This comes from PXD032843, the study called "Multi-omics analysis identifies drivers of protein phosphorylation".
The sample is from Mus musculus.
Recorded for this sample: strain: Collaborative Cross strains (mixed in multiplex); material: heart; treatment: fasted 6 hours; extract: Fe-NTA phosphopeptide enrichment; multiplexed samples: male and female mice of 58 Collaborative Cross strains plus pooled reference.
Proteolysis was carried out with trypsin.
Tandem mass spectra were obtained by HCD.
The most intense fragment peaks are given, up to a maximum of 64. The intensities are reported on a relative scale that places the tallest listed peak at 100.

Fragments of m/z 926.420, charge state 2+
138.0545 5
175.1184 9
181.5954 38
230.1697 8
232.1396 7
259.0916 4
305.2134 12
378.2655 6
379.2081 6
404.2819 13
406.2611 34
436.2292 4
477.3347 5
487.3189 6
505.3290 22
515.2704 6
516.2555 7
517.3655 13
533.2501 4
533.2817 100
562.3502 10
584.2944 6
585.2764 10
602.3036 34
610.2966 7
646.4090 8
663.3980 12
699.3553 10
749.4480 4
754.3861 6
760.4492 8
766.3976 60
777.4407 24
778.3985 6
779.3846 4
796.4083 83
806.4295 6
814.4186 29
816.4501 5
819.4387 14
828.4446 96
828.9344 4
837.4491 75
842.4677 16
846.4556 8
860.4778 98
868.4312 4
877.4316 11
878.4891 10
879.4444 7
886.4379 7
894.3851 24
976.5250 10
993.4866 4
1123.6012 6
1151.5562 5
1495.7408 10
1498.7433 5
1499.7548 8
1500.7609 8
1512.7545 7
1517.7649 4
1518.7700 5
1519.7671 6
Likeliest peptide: (+304.21)-TVGTNT(+79.97)PPS(+79.97)PGFGR, 0.99
Modifications: a TMTpro tag on the N-terminus, phosphorylation on T6 and phosphorylation on S9 | Chemical formula: C68[13C]7H121N19[15N]2O29P2 | Monoisotopic mass: 1850.8290 Da | From protein: Tensin-1 (Tns1, E9Q0S6) | Protein positions: 1338-1351 | Organism: Mus musculus | Measured neutral mass: 1850.825 Da | Residues the ladder does not order: P7-S9
Identified fragments:
y1	175.12
y2	232.14
intact tag	305.21
a1	378.27
y3	379.21
b1	406.26
y4	436.23
a2	477.33
b2-H2O	487.32
b2	505.33
y5-NH3	516.26
y5	533.28
b3	562.35
y6-H3PO4	602.30
b4	663.40
y7-H3PO4	699.36
a5	749.45
b5	777.44
y8-H3PO4	796.41
b6-H3PO4	860.48
p-H3PO4++	877.43
y8	894.39